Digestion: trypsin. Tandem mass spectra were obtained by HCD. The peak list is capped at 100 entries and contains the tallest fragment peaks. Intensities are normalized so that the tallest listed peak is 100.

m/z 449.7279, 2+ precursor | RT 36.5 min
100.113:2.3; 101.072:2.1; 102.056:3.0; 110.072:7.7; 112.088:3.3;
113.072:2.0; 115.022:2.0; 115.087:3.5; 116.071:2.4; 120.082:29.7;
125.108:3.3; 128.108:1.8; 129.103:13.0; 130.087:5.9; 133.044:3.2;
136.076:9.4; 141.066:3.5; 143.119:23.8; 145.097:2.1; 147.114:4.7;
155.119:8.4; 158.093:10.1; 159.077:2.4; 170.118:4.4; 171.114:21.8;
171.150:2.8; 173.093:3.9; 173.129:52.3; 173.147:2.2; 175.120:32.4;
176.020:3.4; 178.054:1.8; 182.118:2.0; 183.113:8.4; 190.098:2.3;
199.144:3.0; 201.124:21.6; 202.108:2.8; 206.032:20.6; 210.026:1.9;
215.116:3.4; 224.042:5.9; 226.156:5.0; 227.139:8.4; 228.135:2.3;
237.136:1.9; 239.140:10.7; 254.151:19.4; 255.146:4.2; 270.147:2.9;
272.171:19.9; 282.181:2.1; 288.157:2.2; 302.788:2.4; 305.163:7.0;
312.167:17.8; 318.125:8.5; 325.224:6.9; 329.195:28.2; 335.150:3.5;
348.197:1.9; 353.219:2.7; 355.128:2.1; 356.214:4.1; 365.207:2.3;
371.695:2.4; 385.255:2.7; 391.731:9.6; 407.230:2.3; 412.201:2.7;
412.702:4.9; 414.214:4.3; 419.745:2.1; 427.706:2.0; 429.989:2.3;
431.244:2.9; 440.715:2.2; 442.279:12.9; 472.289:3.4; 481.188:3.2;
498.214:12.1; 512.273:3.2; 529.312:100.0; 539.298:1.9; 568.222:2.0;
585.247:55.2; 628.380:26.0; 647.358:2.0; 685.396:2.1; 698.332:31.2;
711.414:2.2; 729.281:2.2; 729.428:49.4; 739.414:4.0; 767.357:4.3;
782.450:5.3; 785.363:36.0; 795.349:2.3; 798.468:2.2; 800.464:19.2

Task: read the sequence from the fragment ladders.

The precursor at m/z 449.7279, charge 2+, has a neutral mass of 897.441 Da.

Here is the y series, read from the C-terminus and starting from water plus a proton (19.018):
y1 175.120: +156.102 = R
y2 335.150: +160.030 = C(+57.02)
y3 498.214: +163.064 = Y
y4 585.247: +87.033 = S
y5 698.332: +113.085 = L/I
y6 785.363: +87.031 = S
Difference between MH+ and the last y ion: 113.09 = L/I

Matched peptide: LSISYC(+57.02)R. Calculated mass: 897.438 Da. The masses do not tell L from I, so that choice is not read from the ladders.

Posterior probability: 99%
Assignments: 175.12 is y1, 335.15 is y2, 498.21 is y3, 585.25 is y4, 698.33 is y5, 785.36 is y6, 201.12 is b2, 158.09 is y1-NH3, 318.13 is y2-NH3, 481.19 is y3-NH3, 568.22 is y4-NH3, 767.36 is y6-H2O, 183.11 is b2-H2O, 173.13 is a2, 270.15 is int SIS-H2O, 288.16 is int SIS, 112.09 is imm. R-NH3, 133.04 is imm. C(cam), 136.08 is imm. Y